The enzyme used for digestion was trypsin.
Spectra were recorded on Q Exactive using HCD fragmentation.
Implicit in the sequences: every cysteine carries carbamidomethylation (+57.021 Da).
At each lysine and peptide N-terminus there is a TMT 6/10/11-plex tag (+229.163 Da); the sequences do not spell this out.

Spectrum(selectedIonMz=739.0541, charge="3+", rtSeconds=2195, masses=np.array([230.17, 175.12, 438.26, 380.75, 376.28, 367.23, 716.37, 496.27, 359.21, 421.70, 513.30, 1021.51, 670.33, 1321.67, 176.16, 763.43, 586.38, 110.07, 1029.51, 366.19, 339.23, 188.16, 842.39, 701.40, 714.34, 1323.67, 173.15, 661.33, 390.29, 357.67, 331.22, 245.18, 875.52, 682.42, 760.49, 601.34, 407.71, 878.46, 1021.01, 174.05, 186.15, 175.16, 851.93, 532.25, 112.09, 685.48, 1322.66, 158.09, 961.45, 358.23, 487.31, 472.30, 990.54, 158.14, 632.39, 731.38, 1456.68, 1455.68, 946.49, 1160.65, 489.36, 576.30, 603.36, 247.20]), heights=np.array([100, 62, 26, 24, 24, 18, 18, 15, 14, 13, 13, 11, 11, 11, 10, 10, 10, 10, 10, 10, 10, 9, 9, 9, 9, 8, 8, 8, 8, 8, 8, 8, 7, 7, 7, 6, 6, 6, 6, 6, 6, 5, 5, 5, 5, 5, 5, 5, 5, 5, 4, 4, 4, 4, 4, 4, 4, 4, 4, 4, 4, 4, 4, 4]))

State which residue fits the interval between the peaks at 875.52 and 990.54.
The gap is 115.02, which matches aspartate (D), residue mass 115.03.

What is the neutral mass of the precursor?
By the relation M = (m/z − 1.00728) × 3, M is 2214.140 Da.

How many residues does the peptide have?
It has 14 residues.

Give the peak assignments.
{"cleaved tag": 230.17, "y1": 175.12, "y5(2+)": 438.26, "y4(2+)": 380.75, "b1": 367.23, "b2": 496.27, "b4(2+)": 421.70, "int(DIK)": 586.38, "H immonium": 110.07, "a1": 339.23, "b4": 842.39, "int(DDIK)": 701.40, "b3": 714.34, "b3(2+)": 357.67, "y5": 875.52, "y4": 760.49, "y12-NH3(2+)": 851.93, "R-NH3 immonium": 112.09, "y1-NH3": 158.09, "y6": 990.54, "b10 isotope": 1456.68, "b10": 1455.68, "y8": 1160.65}

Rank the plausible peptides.
HEW[Dioxidation]QVNGLDDIKDR (0.90)

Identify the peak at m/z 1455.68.
The ion observed at m/z 1455.68 is b10. It represents the first 10 residues (HEWQVNGLDD), charge 1+.